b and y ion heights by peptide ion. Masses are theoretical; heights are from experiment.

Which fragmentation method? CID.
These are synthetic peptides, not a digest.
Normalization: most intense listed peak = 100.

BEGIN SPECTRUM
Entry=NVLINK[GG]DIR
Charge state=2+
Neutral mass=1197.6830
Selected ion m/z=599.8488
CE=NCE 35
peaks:
x=175.119 y=5 "y1"
x=214.119 y=24 "b2"
x=288.203 y=72 "y2"
x=327.203 y=56 "b3"
x=380.209 y=2 "y5++"
x=403.230 y=11 "y3"
x=436.751 y=6 "y6++"
x=440.287 y=17 "b4"
x=456.251 y=1 "b7++"
x=493.293 y=100 "y7++"
x=512.793 y=4 "b8++"
x=542.827 y=37 "y8++"
x=554.330 y=7 "b5"
x=645.368 y=12 "y4"
x=759.411 y=77 "y5"
x=796.468 y=9 "b6"
x=872.495 y=79 "y6"
x=911.495 y=65 "b7"
x=985.579 y=84 "y7"
x=1024.579 y=12 "b8"
END SPECTRUM

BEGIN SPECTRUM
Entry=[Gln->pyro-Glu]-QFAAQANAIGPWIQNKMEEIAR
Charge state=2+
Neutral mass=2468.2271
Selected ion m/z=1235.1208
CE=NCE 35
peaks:
x=359.240 y=1 "y3"
x=401.182 y=7 "b4"
x=488.283 y=5 "y4"
x=529.241 y=8 "b5"
x=600.278 y=20 "b6"
x=617.325 y=5 "y5"
x=714.321 y=3 "b7"
x=748.366 y=10 "y6"
x=757.893 y=4 "y12++"
x=785.358 y=76 "b8"
x=786.404 y=42 "y13++"
x=842.946 y=7 "y14++"
x=876.461 y=6 "y7"
x=878.464 y=7 "y15++"
x=898.442 y=4 "b9"
x=926.962 y=1 "b17++"
x=935.486 y=8 "y16++"
x=955.463 y=2 "b10"
x=971.004 y=10 "y17++"
x=990.504 y=14 "y8"
x=991.483 y=7 "b18++"
x=1035.033 y=4 "y18++"
x=1070.552 y=6 "y19++"
x=1106.071 y=2 "y20++"
x=1112.546 y=1 "b20++"
x=1118.562 y=23 "y9"
x=1417.726 y=3 "y11"
x=1514.778 y=35 "y12"
x=1571.800 y=100 "y13"
x=1684.884 y=18 "y14"
x=1755.921 y=7 "y15"
x=1852.916 y=3 "b17"
x=1869.964 y=5 "y16"
x=1941.001 y=2 "y17"
x=1981.959 y=2 "b18"
END SPECTRUM

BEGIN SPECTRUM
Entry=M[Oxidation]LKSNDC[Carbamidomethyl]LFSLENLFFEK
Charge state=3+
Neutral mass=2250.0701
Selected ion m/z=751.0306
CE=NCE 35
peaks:
x=261.127 y=2 "b2"
x=276.155 y=6 "y2"
x=389.222 y=3 "b3"
x=423.224 y=51 "y3"
x=433.181 y=5 "b7++"
x=476.254 y=5 "b4"
x=489.723 y=18 "b8++"
x=520.277 y=3 "y8++"
x=563.257 y=14 "b9++"
x=563.793 y=22 "y9++"
x=570.292 y=71 "y4"
x=590.297 y=6 "b5"
x=606.773 y=23 "b10++"
x=637.327 y=20 "y10++"
x=663.315 y=18 "b11++"
x=683.376 y=11 "y5"
x=693.869 y=4 "y11++"
x=705.324 y=3 "b6"
x=727.836 y=40 "b12++"
x=773.884 y=5 "y12++"
x=784.858 y=14 "b13++"
x=797.419 y=34 "y6"
x=841.400 y=100 "b14++"
x=865.354 y=11 "b7"
x=888.419 y=2 "y14++"
x=914.934 y=87 "b15++"
x=926.462 y=61 "y7"
x=931.935 y=2 "y15++"
x=978.438 y=24 "b8"
x=988.468 y=25 "b16++"
x=1039.546 y=17 "y8"
x=1052.990 y=36 "b17++"
x=1125.507 y=9 "b9"
x=1126.578 y=36 "y9"
x=1212.539 y=2 "b10"
x=1273.646 y=14 "y10"
END SPECTRUM

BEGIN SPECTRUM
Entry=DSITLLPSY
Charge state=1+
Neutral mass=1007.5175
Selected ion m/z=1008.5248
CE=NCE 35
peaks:
x=366.166 y=6 "y3"
x=479.250 y=12 "y4"
x=530.282 y=9 "b5"
x=592.334 y=1 "y5"
x=643.366 y=100 "b6"
x=693.382 y=2 "y6"
x=740.419 y=3 "b7"
x=827.451 y=13 "b8"
END SPECTRUM

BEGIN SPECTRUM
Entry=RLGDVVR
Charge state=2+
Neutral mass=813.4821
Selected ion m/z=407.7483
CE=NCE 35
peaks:
x=175.119 y=38 "y1"
x=270.192 y=2 "b2"
x=274.187 y=2 "y2"
x=327.214 y=2 "b3"
x=329.698 y=2 "y6++"
x=373.256 y=100 "y3"
x=442.241 y=97 "b4"
x=488.283 y=1 "y4"
x=541.309 y=24 "b5"
x=545.304 y=12 "y5"
x=640.378 y=39 "b6"
x=658.388 y=18 "y6"
END SPECTRUM

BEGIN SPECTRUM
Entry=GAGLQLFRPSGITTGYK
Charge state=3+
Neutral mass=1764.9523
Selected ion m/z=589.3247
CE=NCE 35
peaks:
x=186.087 y=1 "b3"
x=299.171 y=7 "b4"
x=413.719 y=5 "y8++"
x=422.245 y=19 "b8++"
x=427.230 y=5 "b5"
x=462.245 y=4 "y9++"
x=468.245 y=2 "y4"
x=470.772 y=1 "b9++"
x=514.288 y=1 "b10++"
x=540.314 y=37 "b6"
x=542.799 y=2 "b11++"
x=569.293 y=2 "y5"
x=599.341 y=2 "b12++"
x=613.830 y=57 "y11++"
x=670.372 y=59 "y12++"
x=687.382 y=6 "b7"
x=734.401 y=100 "y13++"
x=739.398 y=2 "y7"
x=790.943 y=2 "y14++"
x=810.431 y=2 "b16++"
x=819.454 y=41 "y15++"
x=826.430 y=1 "y8"
x=843.484 y=2 "b8"
x=923.483 y=20 "y9"
END SPECTRUM

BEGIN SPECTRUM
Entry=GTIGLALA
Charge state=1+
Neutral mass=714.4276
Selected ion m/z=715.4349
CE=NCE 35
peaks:
x=442.266 y=9 "b5"
x=444.282 y=4 "y5"
x=513.303 y=28 "b6"
x=557.366 y=8 "y6"
x=626.387 y=100 "b7"
END SPECTRUM